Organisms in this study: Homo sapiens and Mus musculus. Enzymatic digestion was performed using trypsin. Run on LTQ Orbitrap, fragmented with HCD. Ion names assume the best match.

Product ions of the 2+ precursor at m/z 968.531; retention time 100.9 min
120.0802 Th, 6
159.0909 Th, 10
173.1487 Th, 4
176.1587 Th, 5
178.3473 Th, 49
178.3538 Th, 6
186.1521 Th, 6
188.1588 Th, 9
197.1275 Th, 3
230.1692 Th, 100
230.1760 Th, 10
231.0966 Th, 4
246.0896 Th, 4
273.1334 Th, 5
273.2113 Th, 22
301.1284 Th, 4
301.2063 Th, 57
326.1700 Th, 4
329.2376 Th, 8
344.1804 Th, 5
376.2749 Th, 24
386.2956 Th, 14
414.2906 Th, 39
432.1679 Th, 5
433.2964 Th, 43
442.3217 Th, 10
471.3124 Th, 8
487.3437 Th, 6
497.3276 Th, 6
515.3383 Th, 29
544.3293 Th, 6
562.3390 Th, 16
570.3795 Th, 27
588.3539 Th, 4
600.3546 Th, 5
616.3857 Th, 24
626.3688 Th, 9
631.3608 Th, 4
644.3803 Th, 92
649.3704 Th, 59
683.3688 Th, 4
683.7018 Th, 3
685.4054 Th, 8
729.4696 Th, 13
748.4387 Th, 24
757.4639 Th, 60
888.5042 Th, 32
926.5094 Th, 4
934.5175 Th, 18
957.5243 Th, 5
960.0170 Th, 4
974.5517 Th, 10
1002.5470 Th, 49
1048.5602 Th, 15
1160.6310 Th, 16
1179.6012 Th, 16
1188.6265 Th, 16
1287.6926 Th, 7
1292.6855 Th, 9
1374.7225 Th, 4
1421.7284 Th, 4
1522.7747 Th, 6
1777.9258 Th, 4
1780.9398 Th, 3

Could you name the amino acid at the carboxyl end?
Lysine [K].

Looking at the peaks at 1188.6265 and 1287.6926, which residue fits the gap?
Spacing 99.0661 -> valine (V), residue mass 99.0684.

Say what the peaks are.
159.0909: immonium W
230.1692: whole tag
231.0966: internal TE
246.0896: internal MN
273.1334: internal NW-CO
273.2113: a1+
301.1284: internal NW
301.2063: b1+
326.1700: internal LTE-H2O
344.1804: internal LTE
376.2749: y1+
386.2956: a2+
414.2906: b2+
432.1679: internal MNW
433.2964: y2+
487.3437: a3+
497.3276: b3-H2O+
515.3383: b3+
544.3293: y3-H2O+
562.3390: y3+
616.3857: a4+
626.3688: b4-H2O+
631.3608: y4-H2O+
644.3803: b4+
649.3704: y4+
729.4696: a5+
748.4387: y5+
757.4639: b5+
888.5042: b6+
934.5175: y6+
960.0170: p-NH3++
974.5517: a7+
1002.5470: b7+
1048.5602: y7+
1160.6310: a8+
1179.6012: y8+
1188.6265: b8+
1287.6926: b9+
1292.6855: y9+
1374.7225: b10+
1421.7284: y10+
1522.7747: y11+

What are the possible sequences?
(tmt)-ALTELMNWVSEGK(tmt)
Probability: 0.99

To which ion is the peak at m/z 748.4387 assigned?
Assignment for m/z 748.4387: y5+, i.e. the last 5 residues (VSEGK), charge 1+.

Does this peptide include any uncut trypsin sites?
Missed cleavages: none.